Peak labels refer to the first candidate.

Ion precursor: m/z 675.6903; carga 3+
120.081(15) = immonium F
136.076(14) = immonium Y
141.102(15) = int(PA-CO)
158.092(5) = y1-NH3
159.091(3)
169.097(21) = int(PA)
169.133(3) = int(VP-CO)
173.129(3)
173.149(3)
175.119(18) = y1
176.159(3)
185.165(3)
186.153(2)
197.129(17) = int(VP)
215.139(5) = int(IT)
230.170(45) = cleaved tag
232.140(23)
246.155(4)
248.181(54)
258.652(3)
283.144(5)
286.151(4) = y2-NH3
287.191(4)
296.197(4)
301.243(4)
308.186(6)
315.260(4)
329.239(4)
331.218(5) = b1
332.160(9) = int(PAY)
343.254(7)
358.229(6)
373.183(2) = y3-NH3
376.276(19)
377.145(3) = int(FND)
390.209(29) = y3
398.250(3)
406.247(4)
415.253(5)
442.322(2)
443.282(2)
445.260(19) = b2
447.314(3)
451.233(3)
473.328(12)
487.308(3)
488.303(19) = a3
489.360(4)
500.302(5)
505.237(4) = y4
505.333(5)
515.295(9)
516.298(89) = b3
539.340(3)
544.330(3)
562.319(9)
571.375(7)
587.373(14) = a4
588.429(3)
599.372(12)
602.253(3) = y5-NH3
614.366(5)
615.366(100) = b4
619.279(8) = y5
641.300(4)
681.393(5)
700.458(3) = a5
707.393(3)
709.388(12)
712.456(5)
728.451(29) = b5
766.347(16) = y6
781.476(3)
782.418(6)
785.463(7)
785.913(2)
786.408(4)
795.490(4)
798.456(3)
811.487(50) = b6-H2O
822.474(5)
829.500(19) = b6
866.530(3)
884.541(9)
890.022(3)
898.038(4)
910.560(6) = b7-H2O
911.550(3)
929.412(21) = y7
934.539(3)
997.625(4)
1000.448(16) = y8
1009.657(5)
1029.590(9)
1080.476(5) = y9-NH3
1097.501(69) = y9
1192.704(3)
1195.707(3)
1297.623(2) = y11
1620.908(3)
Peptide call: (+229.16)-TNAVITVPAYFNDSQR (prob. 99%)
Elemental formula: C87[13C]4H142N23[15N]O28
Theoretical neutral mass: 2024.0530 Da
Precursor mass error: -1.9 ppm
Explained intensity: 65%
Bond coverage: 14 of 15
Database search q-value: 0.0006
Observed mass: 2024.049 Da
Residues the ladder does not order: S14-Q15

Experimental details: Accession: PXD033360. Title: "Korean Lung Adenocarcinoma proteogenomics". Organism(s): Homo sapiens. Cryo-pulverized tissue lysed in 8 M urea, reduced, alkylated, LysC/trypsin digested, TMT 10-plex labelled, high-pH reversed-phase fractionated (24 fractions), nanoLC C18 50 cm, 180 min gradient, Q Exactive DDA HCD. Cleavage enzyme: trypsin. Mass spectrometer: Q Exactive. Fragmentation method: HCD.